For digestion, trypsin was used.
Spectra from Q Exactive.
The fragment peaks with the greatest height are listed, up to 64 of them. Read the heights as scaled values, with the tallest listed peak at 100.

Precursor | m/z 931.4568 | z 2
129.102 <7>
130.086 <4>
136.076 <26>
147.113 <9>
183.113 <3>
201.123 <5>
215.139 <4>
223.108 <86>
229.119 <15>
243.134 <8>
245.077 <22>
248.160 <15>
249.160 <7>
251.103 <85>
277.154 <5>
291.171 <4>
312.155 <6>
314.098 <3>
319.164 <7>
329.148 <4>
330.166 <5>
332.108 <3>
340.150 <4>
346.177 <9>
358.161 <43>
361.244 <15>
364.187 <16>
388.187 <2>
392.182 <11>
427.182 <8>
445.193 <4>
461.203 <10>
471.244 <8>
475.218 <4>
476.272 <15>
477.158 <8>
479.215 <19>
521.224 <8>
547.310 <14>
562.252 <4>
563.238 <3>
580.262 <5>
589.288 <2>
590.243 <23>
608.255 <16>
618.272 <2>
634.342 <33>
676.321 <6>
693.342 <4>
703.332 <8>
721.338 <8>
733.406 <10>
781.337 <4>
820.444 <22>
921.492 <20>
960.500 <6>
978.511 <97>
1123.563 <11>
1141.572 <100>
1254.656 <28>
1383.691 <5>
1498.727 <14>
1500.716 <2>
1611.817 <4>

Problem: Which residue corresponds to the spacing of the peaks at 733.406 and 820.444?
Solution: Observed difference: 87.038. Matching residue: serine (S). Residue mass: 87.032.

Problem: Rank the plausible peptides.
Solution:
1. SYLDELYGTSVSADLTK (99%)

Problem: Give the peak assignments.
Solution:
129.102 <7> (y1-H2O)
130.086 <4> (y1-NH3)
136.076 <26> (imm. Y)
147.113 <9> (y1)
183.113 <3> (?)
201.123 <5> (internal LD-CO)
215.139 <4> (internal LT)
223.108 <86> (a2)
229.119 <15> (internal LD)
243.134 <8> (internal EL)
245.077 <22> (internal DE)
248.160 <15> (y2)
249.160 <7> (internal YL-CO)
251.103 <85> (b2)
277.154 <5> (internal YL)
291.171 <4> (?)
312.155 <6> (internal DLT-H2O)
314.098 <3> (?)
319.164 <7> (?)
329.148 <4> (?)
330.166 <5> (internal DLT)
332.108 <3> (?)
340.150 <4> (internal LDE-H2O)
346.177 <9> (b3-H2O)
358.161 <43> (internal LDE)
361.244 <15> (y3)
364.187 <16> (b3)
388.187 <2> (?)
392.182 <11> (internal YLD)
427.182 <8> (?)
445.193 <4> (?)
461.203 <10> (b4-H2O)
471.244 <8> (internal LDEL)
475.218 <4> (?)
476.272 <15> (y4)
477.158 <8> (?)
479.215 <19> (b4)
521.224 <8> (internal YLDE)
547.310 <14> (y5)
562.252 <4> (?)
563.238 <3> (?)
580.262 <5> (a5)
589.288 <2> (?)
590.243 <23> (b5-H2O)
608.255 <16> (b5)
618.272 <2> (?)
634.342 <33> (y6)
676.321 <6> (?)
693.342 <4> (a6)
703.332 <8> (b6-H2O)
721.338 <8> (b6)
733.406 <10> (y7)
781.337 <4> (?)
820.444 <22> (y8)
921.492 <20> (y9)
960.500 <6> (y10-H2O)
978.511 <97> (y10)
1123.563 <11> (y11-H2O)
1141.572 <100> (y11)
1254.656 <28> (y12)
1383.691 <5> (y13)
1498.727 <14> (y14)
1500.716 <2> (?)
1611.817 <4> (y15)

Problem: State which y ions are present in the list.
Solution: y1, y2, y3, y4, y5, y6, y7, y8, y9, y10, y11, y12, y13, y14 and y15.

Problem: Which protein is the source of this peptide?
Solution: Probable inactive metalloprotease YmfF (ymfF, O31764), residues 67 to 83.

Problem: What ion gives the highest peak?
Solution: The peak at m/z 1141.572 comes from y11, that is, the last 11 residues (YGTSVSADLTK), charge 1+.

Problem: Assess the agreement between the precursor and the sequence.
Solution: From the calculated m/z, 931.4569, an error of -0.1 ppm follows.